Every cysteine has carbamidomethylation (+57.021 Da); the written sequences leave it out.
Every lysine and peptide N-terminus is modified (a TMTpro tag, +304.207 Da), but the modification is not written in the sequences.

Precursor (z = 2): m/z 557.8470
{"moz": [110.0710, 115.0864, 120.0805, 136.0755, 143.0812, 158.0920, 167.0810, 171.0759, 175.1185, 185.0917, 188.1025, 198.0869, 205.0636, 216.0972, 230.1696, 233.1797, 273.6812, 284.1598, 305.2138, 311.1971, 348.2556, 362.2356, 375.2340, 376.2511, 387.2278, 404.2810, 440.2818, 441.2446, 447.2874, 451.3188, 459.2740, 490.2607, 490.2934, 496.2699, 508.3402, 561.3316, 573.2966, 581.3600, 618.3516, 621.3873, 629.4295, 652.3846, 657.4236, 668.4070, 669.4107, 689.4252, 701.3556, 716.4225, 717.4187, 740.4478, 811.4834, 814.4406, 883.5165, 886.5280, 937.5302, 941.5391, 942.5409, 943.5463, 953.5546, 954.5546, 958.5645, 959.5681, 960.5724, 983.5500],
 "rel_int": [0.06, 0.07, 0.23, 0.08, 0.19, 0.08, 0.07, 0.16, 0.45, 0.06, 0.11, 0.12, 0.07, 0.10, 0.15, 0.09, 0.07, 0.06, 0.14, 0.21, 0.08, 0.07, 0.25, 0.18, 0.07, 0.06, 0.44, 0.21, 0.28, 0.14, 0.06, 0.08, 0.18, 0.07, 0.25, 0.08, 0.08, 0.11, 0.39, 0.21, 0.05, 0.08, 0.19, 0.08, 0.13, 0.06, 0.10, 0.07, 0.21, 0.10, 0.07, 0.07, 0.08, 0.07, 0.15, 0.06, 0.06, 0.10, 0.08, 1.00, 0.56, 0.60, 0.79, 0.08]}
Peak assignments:
y1+ +R 175.12
y6+ 668.41
b1+ +A 376.25
b2+ +A 447.29
b4+ +PL 657.42
y1-NH3+ 158.09
y4-NH3+ 441.24
a1+ 348.26
a4+ 629.43
cleaved tag 305.21
First choice: AAPLPSVR
Assignment confidence: 0.90
Elemental formula: C44[13C]7H88N12[15N]2O13
Calculated monoisotopic mass: 1113.6831 Da
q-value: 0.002
Observed mass: 1113.679 Da
Order not fixed by the main ion series: P3-L4, P5-V7

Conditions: organism=Homo sapiens. Enzyme used for proteolysis: trypsin. Instrument and fragmentation method: Orbitrap Exploris 480, HCD.